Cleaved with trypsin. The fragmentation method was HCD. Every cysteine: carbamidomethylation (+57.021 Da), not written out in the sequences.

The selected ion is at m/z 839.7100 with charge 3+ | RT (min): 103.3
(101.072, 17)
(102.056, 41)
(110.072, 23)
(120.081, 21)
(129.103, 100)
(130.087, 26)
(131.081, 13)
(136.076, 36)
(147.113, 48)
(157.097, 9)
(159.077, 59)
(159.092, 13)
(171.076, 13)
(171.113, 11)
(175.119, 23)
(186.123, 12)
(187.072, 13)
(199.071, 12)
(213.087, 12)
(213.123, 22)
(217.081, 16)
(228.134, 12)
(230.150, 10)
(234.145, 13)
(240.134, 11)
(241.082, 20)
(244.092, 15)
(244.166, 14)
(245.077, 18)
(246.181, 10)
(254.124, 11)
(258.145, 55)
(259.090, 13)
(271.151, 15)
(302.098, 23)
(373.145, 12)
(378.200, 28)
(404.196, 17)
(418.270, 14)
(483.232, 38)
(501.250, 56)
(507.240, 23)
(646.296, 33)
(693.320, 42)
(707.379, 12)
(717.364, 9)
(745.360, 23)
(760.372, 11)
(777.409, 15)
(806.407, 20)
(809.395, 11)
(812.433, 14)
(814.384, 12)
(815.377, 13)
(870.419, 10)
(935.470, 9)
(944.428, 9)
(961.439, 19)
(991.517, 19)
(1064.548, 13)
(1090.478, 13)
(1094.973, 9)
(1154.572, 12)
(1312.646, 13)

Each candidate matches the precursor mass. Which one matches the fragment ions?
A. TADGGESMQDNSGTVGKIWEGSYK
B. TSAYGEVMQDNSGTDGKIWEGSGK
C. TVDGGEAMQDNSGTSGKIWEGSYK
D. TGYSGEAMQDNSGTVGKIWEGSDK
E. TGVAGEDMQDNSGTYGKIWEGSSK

Answer: E
The matched b and y ions number 1 for A, 1 for B, 4 for C, 2 for D and 14 for E.

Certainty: 99%
Annotated peaks: 147.113 = y1, 234.145 = y2, 378.200 = y4, 507.240 = y5, 254.124 = y5 2+, 693.320 = y6, 806.407 = y7, 991.517 = y9, 1154.572 = y10, 1312.646 = y12, 944.428 = y17 2+, 1094.973 = y20 2+, 159.077 = b2, 258.145 = b3, 129.103 = y1-H2O, 130.087 = y1-NH3, 240.134 = b3-H2O, 1090.478 = b21-NH3 2+, 131.081 = a2, 230.150 = a3, 228.134 = int GVA, 302.098 = int GED, 101.072 = Imm-Q, 102.056 = Imm-E, 136.076 = Imm-Y, 159.092 = Imm-W